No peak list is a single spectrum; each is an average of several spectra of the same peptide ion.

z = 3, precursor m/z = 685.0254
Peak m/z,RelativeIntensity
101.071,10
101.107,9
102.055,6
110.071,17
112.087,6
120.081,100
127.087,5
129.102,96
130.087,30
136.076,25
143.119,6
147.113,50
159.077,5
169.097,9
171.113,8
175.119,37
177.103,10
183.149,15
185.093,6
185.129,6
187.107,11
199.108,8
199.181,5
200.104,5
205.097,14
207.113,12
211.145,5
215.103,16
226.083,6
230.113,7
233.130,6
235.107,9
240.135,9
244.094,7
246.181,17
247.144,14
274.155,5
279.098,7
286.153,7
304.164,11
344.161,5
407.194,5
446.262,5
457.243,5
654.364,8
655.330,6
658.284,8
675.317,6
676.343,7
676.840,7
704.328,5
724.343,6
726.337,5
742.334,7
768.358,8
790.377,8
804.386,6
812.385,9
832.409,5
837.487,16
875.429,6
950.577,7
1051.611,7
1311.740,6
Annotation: 101.071 (immonium Q) | 101.107 (a1) | 120.081 (immonium F) | 136.076 (immonium Y) | 169.097 (y1) | 274.155 (b2-H2O) | 407.194 (b3) | 724.343 (b6-H2O) | 742.334 (b6) | 837.487 (y8) | 950.577 (y9) | 1051.611 (y10) | 1311.740 (y12)
Suggested sequence: KYDFSTPYTISGIQALVK with a sodium ion in place of a proton (+21.982 Da); the site is not settled - very likely
From protein: L-cystine-binding protein TcyJ (tcyJ, P0AEM9)
Residues: 117-134
Protein's organism: Escherichia coli

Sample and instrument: Origin (species): Escherichia coli. Note that fragmentation was by HCD.